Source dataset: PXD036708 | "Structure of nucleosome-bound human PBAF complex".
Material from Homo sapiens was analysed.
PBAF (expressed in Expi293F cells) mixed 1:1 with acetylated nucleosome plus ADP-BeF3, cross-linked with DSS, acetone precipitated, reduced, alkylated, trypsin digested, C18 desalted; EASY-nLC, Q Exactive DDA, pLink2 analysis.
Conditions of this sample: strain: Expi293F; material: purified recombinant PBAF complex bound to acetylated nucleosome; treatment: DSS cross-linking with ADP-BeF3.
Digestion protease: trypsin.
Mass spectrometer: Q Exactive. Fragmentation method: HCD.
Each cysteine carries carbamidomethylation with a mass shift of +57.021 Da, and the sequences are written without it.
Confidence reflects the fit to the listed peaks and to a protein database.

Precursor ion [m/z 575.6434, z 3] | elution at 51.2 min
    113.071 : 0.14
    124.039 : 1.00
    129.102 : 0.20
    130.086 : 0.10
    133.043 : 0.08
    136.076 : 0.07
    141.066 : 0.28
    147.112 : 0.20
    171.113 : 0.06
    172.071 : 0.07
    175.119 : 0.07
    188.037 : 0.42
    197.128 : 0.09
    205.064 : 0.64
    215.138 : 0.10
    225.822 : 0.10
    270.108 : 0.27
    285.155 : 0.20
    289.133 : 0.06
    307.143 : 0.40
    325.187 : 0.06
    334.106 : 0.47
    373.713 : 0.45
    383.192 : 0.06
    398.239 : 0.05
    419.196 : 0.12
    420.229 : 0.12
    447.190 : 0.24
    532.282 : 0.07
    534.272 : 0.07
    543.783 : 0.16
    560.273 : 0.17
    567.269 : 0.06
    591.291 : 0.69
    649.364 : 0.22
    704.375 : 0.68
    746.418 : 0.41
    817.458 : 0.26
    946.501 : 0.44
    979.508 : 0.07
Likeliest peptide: YKAVSISTEPPTYLR
Certainty: 0.90
Could also be: n/a
Modified residues: none | Chemical formula: C79H125N19O24 | Mass error: -3.5 ppm | Share of listed intensity explained: 14% | Backbone bonds with an ion: 3 of 14 | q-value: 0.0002 | Protein match: SWI/SNF-related matrix-associated actin-dependent regulator of chromatin subfamily B member 1 (SMARCB1, Q12824) | Species: Homo sapiens | Residues whose order the peaks leave open: Y1-E9, P11-L14
Peaks accounted for: y1 at 175.119 | y5 at 649.364 | y5²⁺ at 325.187 | y6 at 746.418 | y6²⁺ at 373.713 | b9 at 979.508 | imm(Y) at 136.076
Probably mixed in: GM(ox)EILGNLCK (2+), giving y1 at 147.112 | b2 at 205.064 | y2 at 307.143 | b3 at 334.106 | y3 at 420.229 | b4 at 447.190 | y4 at 534.272 | b5 at 560.273 | y5 at 591.291 | y6 at 704.375 | y7 at 817.458 | y8 at 946.501